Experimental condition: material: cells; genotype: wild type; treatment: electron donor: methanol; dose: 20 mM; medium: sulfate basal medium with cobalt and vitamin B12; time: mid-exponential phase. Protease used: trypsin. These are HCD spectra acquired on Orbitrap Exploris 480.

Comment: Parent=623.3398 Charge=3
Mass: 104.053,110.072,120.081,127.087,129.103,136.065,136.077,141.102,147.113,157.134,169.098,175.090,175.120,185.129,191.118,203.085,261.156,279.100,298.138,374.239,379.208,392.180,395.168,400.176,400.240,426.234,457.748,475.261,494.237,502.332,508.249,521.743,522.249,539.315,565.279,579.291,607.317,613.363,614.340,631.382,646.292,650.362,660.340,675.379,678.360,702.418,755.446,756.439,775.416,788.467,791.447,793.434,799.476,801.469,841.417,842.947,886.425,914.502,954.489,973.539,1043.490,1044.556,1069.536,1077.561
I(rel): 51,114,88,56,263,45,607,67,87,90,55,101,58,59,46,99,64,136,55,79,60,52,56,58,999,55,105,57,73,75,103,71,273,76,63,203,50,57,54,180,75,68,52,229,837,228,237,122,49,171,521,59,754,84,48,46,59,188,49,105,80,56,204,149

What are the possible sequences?
1) LAGHEAVIYDPAEKLGGK - confident

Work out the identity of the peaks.
400.240,y8^2
678.360,b7
799.476,y8
136.077,immonium Y
791.447,b8
129.103,y1-18
702.418,y7
1069.536,b10
579.291,b6
914.502,y9
631.382,y6
1077.561,y10
279.100,internal YD
110.072,immonium H
457.748,y9^2
508.249,b5
157.134,a2
147.113,y1
374.239,y4
502.332,y5
650.362,a7
141.102,internal PA-28
261.156,y3
379.208,b4
185.129,b2
613.363,y6-18
395.168,internal AGHE
169.098,internal PA
298.138,internal PAE
426.234,internal PAEK
660.340,b7-18
954.489,b9

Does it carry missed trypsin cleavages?
1, C-terminal to K14.